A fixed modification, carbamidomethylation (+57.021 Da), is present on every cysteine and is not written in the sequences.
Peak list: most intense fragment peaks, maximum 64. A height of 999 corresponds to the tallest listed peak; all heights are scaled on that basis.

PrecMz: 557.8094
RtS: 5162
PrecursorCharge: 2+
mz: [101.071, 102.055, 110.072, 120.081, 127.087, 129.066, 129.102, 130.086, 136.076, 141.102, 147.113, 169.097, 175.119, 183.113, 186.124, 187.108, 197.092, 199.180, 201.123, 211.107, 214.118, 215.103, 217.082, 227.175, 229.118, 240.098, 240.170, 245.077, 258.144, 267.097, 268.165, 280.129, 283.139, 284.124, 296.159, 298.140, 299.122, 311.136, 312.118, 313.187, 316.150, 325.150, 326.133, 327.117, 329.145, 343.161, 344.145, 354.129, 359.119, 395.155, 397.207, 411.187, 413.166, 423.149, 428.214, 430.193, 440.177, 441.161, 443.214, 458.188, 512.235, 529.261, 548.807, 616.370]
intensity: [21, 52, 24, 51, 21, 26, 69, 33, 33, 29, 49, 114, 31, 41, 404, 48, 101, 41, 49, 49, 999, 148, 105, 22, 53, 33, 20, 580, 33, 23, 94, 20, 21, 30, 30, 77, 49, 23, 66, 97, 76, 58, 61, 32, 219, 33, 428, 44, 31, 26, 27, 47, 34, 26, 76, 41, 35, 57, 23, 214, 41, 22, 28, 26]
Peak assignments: 147.113 -> y1, 616.370 -> y5, 129.102 -> y1-H2O, 130.086 -> y1-NH3, 258.144 -> y2-NH3, 240.098 -> b2-NH3, 101.071 -> a1, 548.807 -> prec-H2O(2+), 102.055 -> immonium E
Possible sequences:
1) QQEIDLLQK [highly likely]
PTMs: none | Mass error: +1.1 ppm | Explained intensity: 6% | Cleavages seen: 2 of 8 | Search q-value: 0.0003 | Protein match: RIMS-binding protein 2 (RIMBP2, O15034) | Stretches of unproven order: Q1-I4, D5-Q8

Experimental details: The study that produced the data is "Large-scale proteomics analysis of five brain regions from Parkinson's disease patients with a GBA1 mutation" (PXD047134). The sample under study is from Homo sapiens. The sample was digested using trypsin. Which instrument and fragmentation? Q Exactive HF and HCD.